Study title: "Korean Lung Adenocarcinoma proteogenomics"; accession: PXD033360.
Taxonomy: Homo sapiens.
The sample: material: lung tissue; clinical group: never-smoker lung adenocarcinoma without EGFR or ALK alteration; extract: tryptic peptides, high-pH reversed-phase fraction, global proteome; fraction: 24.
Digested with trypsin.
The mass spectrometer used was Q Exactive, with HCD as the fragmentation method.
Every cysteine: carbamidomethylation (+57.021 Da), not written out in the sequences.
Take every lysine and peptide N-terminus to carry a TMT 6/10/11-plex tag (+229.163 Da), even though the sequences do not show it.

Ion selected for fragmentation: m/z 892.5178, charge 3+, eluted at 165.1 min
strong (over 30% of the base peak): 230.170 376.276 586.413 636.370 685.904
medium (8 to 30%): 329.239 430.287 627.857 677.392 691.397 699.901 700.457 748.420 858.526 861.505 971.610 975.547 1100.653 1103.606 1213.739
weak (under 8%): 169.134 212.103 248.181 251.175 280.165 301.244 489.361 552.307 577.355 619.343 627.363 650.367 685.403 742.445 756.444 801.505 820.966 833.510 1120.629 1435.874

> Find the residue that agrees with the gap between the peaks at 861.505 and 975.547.
The step is 114.042; asparagine (N) has residue mass 114.043 and matches it.

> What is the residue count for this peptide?
20 amino acid residues.

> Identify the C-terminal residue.
K = lysine.

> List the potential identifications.
VTFNGLNQM[+15.9949]IVIELGTNPLK
Confidence in the match: 0.90
Alternatives: none

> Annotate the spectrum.
212.103 = int. NP; 230.170 = tag ion; 301.244 = a1; 329.239 = b1; 376.276 = y1; 430.287 = b2; 489.361 = y2; 577.355 = b3; 586.413 = y3; 691.397 = b4; 700.457 = y4; 748.420 = b5; 801.505 = y5; 833.510 = a6; 858.526 = y6; 861.505 = b6; 971.610 = y7; 975.547 = b7; 1100.653 = y8; 1103.606 = b8; 1213.739 = y9